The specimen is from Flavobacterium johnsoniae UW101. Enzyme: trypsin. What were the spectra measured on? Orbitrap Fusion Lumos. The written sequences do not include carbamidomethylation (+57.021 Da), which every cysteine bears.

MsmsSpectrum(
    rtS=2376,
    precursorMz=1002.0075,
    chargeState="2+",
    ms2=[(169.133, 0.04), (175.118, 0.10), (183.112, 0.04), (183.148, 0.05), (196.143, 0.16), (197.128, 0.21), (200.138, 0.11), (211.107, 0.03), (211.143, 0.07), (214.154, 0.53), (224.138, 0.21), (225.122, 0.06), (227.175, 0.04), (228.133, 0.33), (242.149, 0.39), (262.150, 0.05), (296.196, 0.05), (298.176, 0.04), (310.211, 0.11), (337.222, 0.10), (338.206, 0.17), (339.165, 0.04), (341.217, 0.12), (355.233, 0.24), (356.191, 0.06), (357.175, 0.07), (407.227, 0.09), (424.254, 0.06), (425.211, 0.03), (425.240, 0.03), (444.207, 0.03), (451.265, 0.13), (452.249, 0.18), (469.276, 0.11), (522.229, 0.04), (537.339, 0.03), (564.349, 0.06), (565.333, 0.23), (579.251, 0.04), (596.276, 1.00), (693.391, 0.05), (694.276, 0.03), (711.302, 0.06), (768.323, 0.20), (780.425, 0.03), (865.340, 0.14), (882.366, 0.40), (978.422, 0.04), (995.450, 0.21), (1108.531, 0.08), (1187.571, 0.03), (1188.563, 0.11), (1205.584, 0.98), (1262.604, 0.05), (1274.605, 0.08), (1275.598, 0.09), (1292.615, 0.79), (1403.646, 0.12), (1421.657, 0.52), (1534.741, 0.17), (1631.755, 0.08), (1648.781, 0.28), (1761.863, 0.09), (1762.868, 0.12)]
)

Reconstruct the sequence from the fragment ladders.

In neutral form, the 2+ precursor at m/z 1002.0075 has a mass of 2002.000 Da.

y-ion series, C-terminus onward, starting at 19.018 (water plus a proton):
y1 175.118: +156.100 = R
y2 262.150: +87.032 = S
y3 425.211: +163.061 = Y
y5 596.276: +171.065 = maybe G + N; order not shown
y6 711.302: +115.026 = D
y7 768.323: +57.021 = G
y8 882.366: +114.043 = N
y9 995.450: +113.084 = L/I
y10 1108.531: +113.081 = L/I
y11 1205.584: +97.053 = P
y12 1292.615: +87.031 = S
y13 1421.657: +129.042 = E
y14 1534.741: +113.084 = L/I
y15 1648.781: +114.040 = N
y16 1761.863: +113.082 = L/I
MH+ minus the last y ion: 241.14 = maybe L/I + Q; order not shown

b ions: N-terminus first, starting mass one proton (1.007):
b2 242.149: +241.142 = maybe L/I + Q; order not shown
b3 355.233: +113.084 = L/I
b4 469.276: +114.043 = N

Result: <gap 241.142>LNLESPLLNGD<gap 171.065>YSR, incomplete where a mass is shown. Each L may be isoleucine.

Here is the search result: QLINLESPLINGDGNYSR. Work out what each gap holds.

241.142: QL, 241.143 by calculation
171.065: GN, 171.064 by calculation
Its calculated mass is 2002.012 Da, and the precursor gives 2002.000.

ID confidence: confident
Ion assignments: y1 175.12 | internal PL-CO 183.15 | internal IN-CO 200.14 | internal PL 211.14 | a2 214.15 | b2-H2O 224.14 | b2-NH3 225.12 | internal LI 227.18 | internal IN 228.13 | b2 242.15 | y2 262.15 | internal SPL 298.18 | b3-H2O 337.22 | b3-NH3 338.21 | internal NLE-H2O 339.17 | internal LIN 341.22 | b3 355.23 | internal NLE 357.18 | y3 425.21 | internal NLES 444.21 | b4-H2O 451.27 | b4-NH3 452.25 | b4 469.28 | y4-NH3 522.23 | b5-H2O 564.35 | b5-NH3 565.33 | y5-NH3 579.25 | y5 596.28 | b6-H2O 693.39 | y6-NH3 694.28 | y6 711.30 | y7 768.32 | b7-H2O 780.43 | y8-NH3 865.34 | y8 882.37 | y9-NH3 978.42 | y9 995.45 | y10 1108.53 | y11-H2O 1187.57 | y11-NH3 1188.56 | y11 1205.58 | y12-H2O 1274.61 | y12-NH3 1275.60 | y12 1292.62 | y13-H2O 1403.65 | y13 1421.66 | y14 1534.74 | y15-NH3 1631.76 | y15 1648.78 | y16 1761.86 | y16 M+1 1762.87